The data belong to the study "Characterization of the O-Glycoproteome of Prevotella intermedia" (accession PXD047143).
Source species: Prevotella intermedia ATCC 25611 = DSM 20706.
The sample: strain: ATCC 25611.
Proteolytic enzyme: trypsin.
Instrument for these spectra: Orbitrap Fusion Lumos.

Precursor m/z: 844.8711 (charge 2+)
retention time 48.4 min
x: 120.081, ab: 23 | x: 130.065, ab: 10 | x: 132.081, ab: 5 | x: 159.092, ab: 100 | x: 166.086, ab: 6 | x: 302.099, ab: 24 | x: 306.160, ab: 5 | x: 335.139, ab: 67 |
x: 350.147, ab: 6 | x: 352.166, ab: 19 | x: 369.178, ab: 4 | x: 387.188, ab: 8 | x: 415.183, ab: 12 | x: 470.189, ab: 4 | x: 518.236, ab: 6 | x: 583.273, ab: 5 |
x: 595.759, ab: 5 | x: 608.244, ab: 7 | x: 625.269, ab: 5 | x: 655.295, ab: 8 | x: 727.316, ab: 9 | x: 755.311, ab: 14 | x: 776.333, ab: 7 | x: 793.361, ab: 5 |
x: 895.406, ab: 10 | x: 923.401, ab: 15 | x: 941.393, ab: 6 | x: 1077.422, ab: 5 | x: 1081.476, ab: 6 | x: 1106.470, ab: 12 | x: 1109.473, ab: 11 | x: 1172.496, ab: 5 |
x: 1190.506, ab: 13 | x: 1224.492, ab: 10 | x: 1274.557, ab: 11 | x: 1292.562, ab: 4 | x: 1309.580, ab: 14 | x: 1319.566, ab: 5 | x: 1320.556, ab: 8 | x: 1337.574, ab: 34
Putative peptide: LN[+0.9840]GEPAPHDNSGFWF
Posterior probability: 85%
Alternatives: none
Precursor mass error: +0.6 ppm
Intensity explained: 60%
Bonds covered: 5 of 14
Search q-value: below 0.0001
Measured neutral mass: 1687.728 Da
Ion assignments:
120.08 → imm(F)
159.09 → imm(W)
166.09 → y1
302.10 → int. N[+0.9840]GE
350.15 → int. PHD
352.17 → y2
387.19 → a4
415.18 → b4
518.24 → int. PAPHD
583.27 → b6
595.76 → b12^2
608.24 → int. PHDNSG
1106.47 → y9
1172.50 → b12-18
1190.51 → b12
1274.56 → y11
1309.58 → a13
1319.57 → b13-18
1320.56 → b13-17
1337.57 → b13